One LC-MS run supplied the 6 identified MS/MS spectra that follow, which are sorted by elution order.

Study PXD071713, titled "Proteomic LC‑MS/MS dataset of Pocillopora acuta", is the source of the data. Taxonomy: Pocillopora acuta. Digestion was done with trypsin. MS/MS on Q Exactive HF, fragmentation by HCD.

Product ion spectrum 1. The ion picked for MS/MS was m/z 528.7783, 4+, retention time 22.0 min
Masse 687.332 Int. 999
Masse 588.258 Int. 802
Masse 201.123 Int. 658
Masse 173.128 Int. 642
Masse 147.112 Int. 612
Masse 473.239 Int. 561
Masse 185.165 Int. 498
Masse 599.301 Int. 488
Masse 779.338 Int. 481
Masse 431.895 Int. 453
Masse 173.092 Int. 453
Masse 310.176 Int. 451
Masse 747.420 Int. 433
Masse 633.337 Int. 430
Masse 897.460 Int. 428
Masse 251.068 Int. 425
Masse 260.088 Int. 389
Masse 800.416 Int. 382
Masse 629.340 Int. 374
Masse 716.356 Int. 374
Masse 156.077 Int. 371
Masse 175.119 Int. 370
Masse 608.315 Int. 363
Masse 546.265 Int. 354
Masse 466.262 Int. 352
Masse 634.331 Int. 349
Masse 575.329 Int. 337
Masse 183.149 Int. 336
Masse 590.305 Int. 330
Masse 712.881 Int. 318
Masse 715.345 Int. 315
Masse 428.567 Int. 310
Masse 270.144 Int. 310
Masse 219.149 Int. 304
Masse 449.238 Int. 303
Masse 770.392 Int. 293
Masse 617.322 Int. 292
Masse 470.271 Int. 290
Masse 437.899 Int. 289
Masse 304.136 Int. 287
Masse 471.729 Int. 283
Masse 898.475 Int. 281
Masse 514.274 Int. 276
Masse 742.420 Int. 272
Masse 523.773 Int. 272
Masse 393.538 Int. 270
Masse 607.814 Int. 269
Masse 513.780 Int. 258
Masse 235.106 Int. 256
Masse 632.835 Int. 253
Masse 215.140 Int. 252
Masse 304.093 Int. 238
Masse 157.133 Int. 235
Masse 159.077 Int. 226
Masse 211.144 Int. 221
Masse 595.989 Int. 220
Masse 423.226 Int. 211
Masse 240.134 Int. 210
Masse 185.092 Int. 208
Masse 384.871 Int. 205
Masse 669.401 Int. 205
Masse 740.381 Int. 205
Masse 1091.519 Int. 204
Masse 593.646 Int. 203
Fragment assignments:
147.112 → y1
310.176 → y2
473.239 → y3
588.258 → y4
687.332 → y5
800.416 → y6
897.460 → y7
449.238 → y7++
470.271 → b4
633.337 → b5
770.392 → b6
898.475 → b7
513.780 → b8++
607.814 → b10++
437.899 → b11+++
712.881 → b12++
599.301 → b10-NH3++
608.315 → b10++ M+1
Match: RLEAYHKQTSPLVDYYK at M+1 (confidence 99%)
Mods: none; Elemental formula: C97H147N25O28; Calculated monoisotopic mass: 2110.0847 Da; Intensity explained: 35%; Precursor neutral mass: 2111.084 Da (M+1 peak)

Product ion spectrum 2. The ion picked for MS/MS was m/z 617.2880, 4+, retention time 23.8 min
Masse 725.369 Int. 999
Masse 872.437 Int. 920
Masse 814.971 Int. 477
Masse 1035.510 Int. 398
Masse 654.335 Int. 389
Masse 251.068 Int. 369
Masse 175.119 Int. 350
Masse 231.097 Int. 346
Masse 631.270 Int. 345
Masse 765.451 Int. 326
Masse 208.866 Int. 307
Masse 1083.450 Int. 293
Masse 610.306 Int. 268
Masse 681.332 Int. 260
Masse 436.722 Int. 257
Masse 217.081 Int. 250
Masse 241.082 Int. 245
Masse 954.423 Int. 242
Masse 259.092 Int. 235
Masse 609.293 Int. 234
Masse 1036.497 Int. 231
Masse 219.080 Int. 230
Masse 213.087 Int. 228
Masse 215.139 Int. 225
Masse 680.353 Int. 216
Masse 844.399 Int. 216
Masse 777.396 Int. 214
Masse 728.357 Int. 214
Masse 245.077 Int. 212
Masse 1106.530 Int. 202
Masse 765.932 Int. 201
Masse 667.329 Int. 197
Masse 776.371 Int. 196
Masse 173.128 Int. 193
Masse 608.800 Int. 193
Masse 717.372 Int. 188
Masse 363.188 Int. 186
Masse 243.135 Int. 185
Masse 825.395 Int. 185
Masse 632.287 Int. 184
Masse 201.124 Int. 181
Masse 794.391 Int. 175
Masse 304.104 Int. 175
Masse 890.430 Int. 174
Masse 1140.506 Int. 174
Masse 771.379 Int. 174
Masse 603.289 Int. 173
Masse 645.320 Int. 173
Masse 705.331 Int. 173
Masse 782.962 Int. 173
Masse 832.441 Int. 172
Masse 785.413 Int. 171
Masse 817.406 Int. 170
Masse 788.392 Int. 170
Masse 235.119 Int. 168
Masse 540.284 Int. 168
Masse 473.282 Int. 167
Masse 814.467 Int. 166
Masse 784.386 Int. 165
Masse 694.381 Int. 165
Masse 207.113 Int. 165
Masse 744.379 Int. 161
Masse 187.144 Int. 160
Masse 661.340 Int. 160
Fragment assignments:
175.119 → y1
540.284 → y4
654.335 → y5
725.369 → y6
363.188 → y6++
872.437 → y7
436.722 → y7++
1035.510 → y8
1106.530 → y9
259.092 → b2
728.357 → b6
608.800 → y10-H2O++
609.293 → y10-NH3++
241.082 → b2-H2O
954.423 → b8-H2O
1083.450 → b9-H2O
231.097 → a2
Match: EELEARDEEEQAYFANEHVR at M+2 (confidence 90%)
Mods: none; Elemental formula: C104H154N30O40; Calculated monoisotopic mass: 2463.0939 Da; Intensity explained: 37%; Precursor neutral mass: 2465.123 Da (M+2 peak)

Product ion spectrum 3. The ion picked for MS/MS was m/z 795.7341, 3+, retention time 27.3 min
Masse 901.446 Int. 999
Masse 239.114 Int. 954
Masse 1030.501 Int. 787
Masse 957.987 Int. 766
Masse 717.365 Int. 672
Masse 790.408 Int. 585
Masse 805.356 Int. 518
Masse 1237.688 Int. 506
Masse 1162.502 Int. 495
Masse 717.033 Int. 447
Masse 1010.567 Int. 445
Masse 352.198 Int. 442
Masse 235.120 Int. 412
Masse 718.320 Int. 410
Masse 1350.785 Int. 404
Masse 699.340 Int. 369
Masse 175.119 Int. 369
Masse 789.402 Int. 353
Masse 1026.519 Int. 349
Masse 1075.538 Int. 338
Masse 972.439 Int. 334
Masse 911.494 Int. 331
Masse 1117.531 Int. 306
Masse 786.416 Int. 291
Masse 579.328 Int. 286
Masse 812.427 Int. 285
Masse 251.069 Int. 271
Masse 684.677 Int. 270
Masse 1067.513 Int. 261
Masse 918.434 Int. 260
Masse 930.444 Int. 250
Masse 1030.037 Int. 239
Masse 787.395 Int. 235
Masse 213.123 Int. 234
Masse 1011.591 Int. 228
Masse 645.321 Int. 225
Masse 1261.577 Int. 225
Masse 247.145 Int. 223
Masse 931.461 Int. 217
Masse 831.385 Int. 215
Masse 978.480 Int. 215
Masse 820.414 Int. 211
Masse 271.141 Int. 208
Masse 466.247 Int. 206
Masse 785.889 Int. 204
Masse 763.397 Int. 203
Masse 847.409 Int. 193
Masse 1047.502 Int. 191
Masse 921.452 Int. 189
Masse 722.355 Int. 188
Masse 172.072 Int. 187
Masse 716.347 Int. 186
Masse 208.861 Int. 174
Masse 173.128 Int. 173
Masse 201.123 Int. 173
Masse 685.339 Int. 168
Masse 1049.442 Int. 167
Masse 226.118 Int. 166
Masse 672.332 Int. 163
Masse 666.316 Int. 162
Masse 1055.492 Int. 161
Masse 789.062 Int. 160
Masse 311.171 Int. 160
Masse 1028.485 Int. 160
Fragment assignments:
175.119 → y1
901.446 → y15++
957.987 → y16++
1026.519 → y17++
684.677 → y17+++
717.033 → y18+++
1055.492 → b18++
1010.567 → y9-H2O
789.062 → precursor-H2O+++
717.365 → y18+++ M+1
789.402 → precursor-H2O+++ M+1
Match: FSPHIYNTEEHIDRAVEAVR at M+2 (confidence 90%)
Mods: none; Elemental formula: C105H159N31O33; Calculated monoisotopic mass: 2382.1717 Da; Intensity explained: 25%; Precursor neutral mass: 2384.180 Da (M+2 peak)

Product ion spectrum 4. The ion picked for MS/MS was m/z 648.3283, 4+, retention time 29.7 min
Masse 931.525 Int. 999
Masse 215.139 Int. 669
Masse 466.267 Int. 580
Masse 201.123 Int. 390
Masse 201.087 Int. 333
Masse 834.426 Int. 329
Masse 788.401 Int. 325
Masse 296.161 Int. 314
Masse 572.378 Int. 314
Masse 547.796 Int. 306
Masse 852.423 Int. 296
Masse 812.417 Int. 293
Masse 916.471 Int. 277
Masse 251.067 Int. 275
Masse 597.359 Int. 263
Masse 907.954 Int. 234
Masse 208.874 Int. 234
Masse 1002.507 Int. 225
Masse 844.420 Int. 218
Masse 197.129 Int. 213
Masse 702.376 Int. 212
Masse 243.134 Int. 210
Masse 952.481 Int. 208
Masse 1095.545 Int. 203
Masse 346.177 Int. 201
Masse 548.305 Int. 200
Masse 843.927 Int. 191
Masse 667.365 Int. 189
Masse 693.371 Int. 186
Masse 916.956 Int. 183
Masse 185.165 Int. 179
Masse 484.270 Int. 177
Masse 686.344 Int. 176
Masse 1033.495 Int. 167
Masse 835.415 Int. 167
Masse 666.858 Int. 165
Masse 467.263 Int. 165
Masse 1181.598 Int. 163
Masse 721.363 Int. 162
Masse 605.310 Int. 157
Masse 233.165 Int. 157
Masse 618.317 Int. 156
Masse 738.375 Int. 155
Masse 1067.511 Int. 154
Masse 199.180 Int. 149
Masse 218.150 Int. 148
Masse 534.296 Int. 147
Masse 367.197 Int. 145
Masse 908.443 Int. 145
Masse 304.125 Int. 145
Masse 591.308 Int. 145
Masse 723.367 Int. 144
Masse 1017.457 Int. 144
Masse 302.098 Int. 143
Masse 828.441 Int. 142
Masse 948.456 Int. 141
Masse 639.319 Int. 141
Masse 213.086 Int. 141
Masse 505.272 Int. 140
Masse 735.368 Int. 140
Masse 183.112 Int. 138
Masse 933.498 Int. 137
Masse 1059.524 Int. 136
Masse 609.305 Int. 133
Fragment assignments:
218.150 → y2
702.376 → y12++
788.401 → y14++
852.423 → y15++
916.471 → y16++
1002.507 → y18++
735.368 → y20+++
243.134 → b2
686.344 → b7
201.123 → y2-NH3
843.927 → y15-NH3++
907.954 → y16-NH3++
296.161 → b3-H2O
367.197 → b4-H2O
215.139 → a2
Match: EIAAAETAQQTASEKFEHISEVAK at M+2 (confidence 85%)
Mods: none; Elemental formula: C111H178N30O41; Calculated monoisotopic mass: 2587.2766 Da; Intensity explained: 28%; Precursor neutral mass: 2589.284 Da (M+2 peak)

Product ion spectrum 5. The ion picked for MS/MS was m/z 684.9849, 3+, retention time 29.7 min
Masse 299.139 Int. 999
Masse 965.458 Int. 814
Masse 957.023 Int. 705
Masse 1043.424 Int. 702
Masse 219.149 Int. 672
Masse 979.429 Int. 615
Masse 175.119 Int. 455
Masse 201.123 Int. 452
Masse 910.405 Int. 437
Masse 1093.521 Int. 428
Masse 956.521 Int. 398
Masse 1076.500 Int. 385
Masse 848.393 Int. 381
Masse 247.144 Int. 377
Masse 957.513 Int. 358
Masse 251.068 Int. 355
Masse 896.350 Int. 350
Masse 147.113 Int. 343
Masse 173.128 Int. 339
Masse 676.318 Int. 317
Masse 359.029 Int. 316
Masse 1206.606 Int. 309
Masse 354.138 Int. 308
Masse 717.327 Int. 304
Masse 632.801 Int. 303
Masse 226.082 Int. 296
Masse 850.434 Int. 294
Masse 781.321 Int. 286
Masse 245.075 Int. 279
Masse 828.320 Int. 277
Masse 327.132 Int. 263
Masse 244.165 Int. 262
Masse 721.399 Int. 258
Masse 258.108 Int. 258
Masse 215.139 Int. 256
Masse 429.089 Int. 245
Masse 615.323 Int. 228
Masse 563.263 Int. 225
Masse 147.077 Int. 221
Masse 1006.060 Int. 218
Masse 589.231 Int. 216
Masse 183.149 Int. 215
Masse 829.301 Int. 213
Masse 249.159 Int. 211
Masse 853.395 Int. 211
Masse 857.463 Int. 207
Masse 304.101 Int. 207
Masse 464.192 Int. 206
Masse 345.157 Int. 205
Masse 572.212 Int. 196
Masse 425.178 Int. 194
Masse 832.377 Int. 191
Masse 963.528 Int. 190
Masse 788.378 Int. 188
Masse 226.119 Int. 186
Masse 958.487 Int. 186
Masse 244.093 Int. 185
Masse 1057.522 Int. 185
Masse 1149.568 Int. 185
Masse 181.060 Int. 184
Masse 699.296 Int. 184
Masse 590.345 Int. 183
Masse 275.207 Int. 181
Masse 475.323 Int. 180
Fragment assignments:
147.113 → y1
275.207 → y2
475.323 → y4
590.345 → y5
721.399 → y6
850.434 → y7
965.458 → y8
1093.521 → y9
1206.606 → y10
589.231 → b5
1076.500 → y9-NH3
832.377 → y14-H2O++
226.082 → b2-NH3
354.138 → b3-NH3
425.178 → b4-NH3
572.212 → b5-NH3
699.296 → b6-H2O
828.320 → b7-H2O
Match: QNQAM[Oxidation]QELQDEMDSLKK at M+1 (confidence 95%)
Mods: oxidation on M5; Elemental formula: C82H138N24O33S2; Calculated monoisotopic mass: 2050.9300 Da; Intensity explained: 26%; Precursor neutral mass: 2051.933 Da (M+1 peak)

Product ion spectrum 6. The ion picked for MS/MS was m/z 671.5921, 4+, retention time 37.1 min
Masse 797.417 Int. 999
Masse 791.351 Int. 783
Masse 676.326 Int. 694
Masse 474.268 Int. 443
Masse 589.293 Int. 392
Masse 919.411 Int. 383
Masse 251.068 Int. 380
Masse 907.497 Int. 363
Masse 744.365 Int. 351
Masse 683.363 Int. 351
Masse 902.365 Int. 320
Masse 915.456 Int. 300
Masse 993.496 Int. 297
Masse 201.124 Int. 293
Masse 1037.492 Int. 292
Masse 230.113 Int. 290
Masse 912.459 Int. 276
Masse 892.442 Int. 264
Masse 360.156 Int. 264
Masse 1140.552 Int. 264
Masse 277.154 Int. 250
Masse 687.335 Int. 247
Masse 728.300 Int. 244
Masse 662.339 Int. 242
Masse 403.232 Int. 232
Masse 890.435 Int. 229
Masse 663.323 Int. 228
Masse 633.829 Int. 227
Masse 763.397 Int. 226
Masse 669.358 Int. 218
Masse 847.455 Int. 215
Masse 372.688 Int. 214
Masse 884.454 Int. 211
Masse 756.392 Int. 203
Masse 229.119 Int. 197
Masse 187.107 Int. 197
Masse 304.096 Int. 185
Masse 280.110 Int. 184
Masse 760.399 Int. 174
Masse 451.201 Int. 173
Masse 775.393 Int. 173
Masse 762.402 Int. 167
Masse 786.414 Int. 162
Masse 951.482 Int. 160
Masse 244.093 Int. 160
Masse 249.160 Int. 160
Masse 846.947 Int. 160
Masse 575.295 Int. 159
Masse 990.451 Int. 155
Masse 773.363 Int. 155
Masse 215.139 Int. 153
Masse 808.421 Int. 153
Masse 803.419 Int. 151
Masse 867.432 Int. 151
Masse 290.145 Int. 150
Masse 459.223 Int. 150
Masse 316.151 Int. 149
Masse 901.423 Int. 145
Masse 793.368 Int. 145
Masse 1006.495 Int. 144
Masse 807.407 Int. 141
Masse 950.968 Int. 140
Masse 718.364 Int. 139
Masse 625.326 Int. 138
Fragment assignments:
290.145 → y2
403.232 → y3
474.268 → y4
589.293 → y5
676.326 → y6
791.351 → y7
919.411 → y8
990.451 → y9
230.113 → b2
808.421 → b7
907.497 → b8
633.829 → b11++
683.363 → b12++
797.417 → b14++
846.947 → b15++
1140.552 → b21++
451.201 → y8-H2O++
993.496 → y18-NH3++
201.124 → internal-ID-CO
229.119 → internal-ID
244.093 → internal-QD
360.156 → internal-PFD
459.223 → internal-VPFD
687.335 → internal-PFDVID
847.455 → b15++ M+1
Match: TQLEAHKVPFDVIDVAQDSDALDR at M+1 (confidence 99%)
Mods: none; Elemental formula: C116H184N32O41; Calculated monoisotopic mass: 2681.3297 Da; Intensity explained: 50%; Precursor neutral mass: 2682.339 Da (M+1 peak)